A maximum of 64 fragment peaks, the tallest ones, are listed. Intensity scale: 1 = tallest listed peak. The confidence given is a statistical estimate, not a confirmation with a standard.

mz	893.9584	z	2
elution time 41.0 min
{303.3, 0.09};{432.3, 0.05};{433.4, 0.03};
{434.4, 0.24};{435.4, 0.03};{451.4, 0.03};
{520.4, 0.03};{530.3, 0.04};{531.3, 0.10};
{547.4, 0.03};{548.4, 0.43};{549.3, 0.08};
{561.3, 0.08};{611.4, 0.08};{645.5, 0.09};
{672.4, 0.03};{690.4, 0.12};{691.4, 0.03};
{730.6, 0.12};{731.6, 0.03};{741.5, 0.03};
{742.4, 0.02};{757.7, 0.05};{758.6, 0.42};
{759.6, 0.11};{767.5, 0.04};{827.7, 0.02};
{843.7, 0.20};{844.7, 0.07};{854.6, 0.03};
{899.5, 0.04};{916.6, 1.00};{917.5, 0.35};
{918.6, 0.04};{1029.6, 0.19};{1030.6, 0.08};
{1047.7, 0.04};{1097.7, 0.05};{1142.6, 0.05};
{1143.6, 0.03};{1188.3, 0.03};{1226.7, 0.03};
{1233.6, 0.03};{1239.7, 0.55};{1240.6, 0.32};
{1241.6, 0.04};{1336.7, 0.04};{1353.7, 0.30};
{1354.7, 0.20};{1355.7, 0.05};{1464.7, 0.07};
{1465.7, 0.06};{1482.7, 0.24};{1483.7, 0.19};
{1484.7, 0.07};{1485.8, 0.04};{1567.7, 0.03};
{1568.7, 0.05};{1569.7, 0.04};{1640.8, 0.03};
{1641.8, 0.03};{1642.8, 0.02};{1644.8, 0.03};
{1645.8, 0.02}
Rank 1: [iTRAQ8plex]-ENPLLPEEEEQR (almost certain, 99%)
Chemical formula: C69[13C]7H123N20[15N]O28
Calculated monoisotopic mass: 1785.9052 Da
Mass error: -1.6 ppm
Share of listed intensity explained: 78%
Bond coverage: 9 of 11
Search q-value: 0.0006
Stretches of unproven order: P6-E7, Q11-R12
Peak identities: 303.3 y2, 432.3 y3, 561.3 y4, 690.4 y5, 916.6 y7, 1029.6 y8, 1142.6 y9, 1239.7 y10, 1353.7 y11, 434.4 b1, 548.4 b2, 645.5 b3, 758.6 b4, 1097.7 b7, 1226.7 b8, 672.4 y5-H2O, 899.5 y7-NH3, 1336.7 y11-NH3, 530.3 b2-H2O, 531.3 b2-NH3, 741.5 b4-NH3, 854.6 b5-NH3, 520.4 a2, 730.6 a4, 843.7 a5, 435.4 b1 iso1, 549.3 b2 iso1, 691.4 y5 iso1, 759.6 b4 iso1, 917.5 y7 iso1, 1030.6 y8 iso1, 1143.6 y9 iso1, 1240.6 y10 iso1, 1354.7 y11 iso1

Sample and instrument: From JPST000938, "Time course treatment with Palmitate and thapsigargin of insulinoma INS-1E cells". This sample is of Rattus rattus origin. Sample conditions: material: INS-1E insulinoma cells; strain: INS-1E. enzyme=trypsin. Recorded with CID fragmentation (instrument: LTQ Orbitrap Velos). The fragment scans are low resolution (about ±0.5 m/z).